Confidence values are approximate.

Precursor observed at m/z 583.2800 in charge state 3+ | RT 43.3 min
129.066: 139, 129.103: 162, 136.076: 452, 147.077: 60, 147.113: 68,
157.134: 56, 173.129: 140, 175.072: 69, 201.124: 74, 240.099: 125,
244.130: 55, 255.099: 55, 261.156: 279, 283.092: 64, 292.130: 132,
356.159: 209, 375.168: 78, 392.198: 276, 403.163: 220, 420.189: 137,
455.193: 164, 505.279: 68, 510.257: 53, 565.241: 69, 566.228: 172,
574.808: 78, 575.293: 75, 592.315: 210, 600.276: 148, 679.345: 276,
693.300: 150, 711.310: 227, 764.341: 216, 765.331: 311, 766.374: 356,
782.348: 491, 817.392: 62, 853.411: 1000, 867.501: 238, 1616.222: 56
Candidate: QQYYQALSSSSIMNK (90%)
Modifications: none | Error: -3.7 ppm | Explained intensity: 80% | Backbone bonds with an ion: 11 of 14
Explained peaks: {"y1 +K": 147.113, "y2 +N": 261.156, "y3 +M": 392.198, "y4 +I": 505.279, "y5 +S": 592.315, "y6 +S": 679.345, "y7 +S": 766.374, "y8 +S": 853.411, "b3 +QQY": 420.189, "b5 +YQ": 711.310, "b6 +A": 782.348, "y1-H2O": 129.103, "y2-NH3": 244.130, "y3-NH3": 375.168, "y5-NH3": 575.293, "b2-NH3": 240.099, "b3-NH3": 403.163, "b4-H2O": 565.241, "b4-NH3": 566.228, "b5-H2O": 693.300, "b6-H2O": 764.341, "SS-CO internal": 147.077, "LS-CO internal": 173.129, "SS internal": 175.072, "LS internal": 201.124, "QY internal": 292.130, "QYY internal": 455.193, "immonium Y": 136.076}

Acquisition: Sampled organism(s): Homo sapiens. Fragmentation | HCD.